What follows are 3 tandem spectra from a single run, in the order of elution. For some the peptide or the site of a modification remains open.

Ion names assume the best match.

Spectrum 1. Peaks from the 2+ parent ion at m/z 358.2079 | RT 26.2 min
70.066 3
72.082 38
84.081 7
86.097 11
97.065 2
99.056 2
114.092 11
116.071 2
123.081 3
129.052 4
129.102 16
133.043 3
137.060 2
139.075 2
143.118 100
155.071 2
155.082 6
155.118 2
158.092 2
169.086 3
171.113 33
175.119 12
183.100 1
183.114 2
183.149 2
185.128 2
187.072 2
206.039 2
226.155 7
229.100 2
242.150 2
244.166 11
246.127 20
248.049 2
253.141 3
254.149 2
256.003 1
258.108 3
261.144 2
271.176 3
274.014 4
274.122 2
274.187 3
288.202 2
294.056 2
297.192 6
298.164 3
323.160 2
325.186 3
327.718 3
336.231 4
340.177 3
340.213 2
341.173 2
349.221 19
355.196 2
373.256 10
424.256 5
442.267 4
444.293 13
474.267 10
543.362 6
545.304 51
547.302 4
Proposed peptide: none found

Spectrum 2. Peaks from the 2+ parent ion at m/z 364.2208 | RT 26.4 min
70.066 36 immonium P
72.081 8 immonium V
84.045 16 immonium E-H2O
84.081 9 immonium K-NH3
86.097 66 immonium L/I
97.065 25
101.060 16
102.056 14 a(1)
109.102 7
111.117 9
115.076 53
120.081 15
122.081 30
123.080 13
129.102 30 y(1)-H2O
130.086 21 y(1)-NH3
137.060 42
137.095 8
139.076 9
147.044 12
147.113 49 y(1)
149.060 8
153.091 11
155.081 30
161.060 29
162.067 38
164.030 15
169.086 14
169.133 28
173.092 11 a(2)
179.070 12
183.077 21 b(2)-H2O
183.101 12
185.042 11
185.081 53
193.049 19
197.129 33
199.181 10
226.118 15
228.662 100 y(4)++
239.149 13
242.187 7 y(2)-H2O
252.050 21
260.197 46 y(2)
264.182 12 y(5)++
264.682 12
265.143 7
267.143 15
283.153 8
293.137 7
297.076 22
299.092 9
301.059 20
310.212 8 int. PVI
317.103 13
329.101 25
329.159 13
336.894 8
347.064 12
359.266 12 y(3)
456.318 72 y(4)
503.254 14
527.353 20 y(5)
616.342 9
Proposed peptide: EAAPVIK
ID confidence: 0.85
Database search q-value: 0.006

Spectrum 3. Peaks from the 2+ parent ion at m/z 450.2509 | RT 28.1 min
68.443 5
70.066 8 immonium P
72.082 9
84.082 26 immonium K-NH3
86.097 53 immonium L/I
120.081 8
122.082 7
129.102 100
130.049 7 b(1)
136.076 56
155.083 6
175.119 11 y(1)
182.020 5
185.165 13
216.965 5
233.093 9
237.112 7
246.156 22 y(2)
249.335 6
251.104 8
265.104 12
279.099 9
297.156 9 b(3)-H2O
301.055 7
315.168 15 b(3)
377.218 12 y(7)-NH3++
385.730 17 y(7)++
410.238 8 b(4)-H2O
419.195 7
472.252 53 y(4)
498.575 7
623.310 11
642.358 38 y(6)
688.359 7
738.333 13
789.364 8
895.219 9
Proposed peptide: (ac)-SKGLPEAR
ID confidence: 0.95
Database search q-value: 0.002

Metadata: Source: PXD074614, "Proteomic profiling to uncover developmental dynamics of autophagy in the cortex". In terms of species, the sample is from Mus musculus. The study examines how the autophagy-associated proteome of cortical synapses changes during postnatal mouse brain development. Crude synaptosomes from wild-type mouse cortex at postnatal days 5, 10 and 20 (three to four pooled biological replicates each, technical triplicates) were profiled by label-free proteomics, alongside a separate transcriptomic analysis. Experimental condition: material: cortical synaptosomes; genotype: wild type; time: postnatal day 5. Enzyme used for proteolysis: trypsin. The measurements were made on Q Exactive.